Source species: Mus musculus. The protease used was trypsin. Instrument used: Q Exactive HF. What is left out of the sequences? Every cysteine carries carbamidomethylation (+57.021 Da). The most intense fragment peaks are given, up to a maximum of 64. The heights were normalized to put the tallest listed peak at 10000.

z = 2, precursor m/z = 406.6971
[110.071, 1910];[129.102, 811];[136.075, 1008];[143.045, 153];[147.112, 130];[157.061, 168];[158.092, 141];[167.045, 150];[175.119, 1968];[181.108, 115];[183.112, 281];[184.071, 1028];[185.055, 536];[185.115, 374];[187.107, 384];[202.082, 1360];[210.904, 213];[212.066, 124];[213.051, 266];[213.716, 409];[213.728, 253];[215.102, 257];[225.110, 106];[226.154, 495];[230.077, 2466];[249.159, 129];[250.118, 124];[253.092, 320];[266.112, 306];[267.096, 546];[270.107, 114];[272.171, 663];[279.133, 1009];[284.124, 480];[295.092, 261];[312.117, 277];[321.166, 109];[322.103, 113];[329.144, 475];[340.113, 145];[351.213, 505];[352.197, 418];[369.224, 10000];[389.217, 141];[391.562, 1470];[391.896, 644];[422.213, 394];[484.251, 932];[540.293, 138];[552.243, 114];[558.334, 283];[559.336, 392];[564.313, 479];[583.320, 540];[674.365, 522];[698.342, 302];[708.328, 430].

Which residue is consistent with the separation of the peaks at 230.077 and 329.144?
They sit 99.067 apart, and that matches valine (V) (residue mass 99.068).

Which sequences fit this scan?
NDVDPPR
Confidence: 99%

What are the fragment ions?
y1-NH3 158.092
y1 175.119
int(DV-CO) 187.107
a2 202.082
b2-H2O 212.066
b2-NH3 213.051
int(DV) 215.102
b2 230.077
y2 272.171
b3-NH3 312.117
b3 329.144
y3-H2O 351.213
y3-NH3 352.197
y3 369.224
y4 484.251
y5 583.320
y6 698.342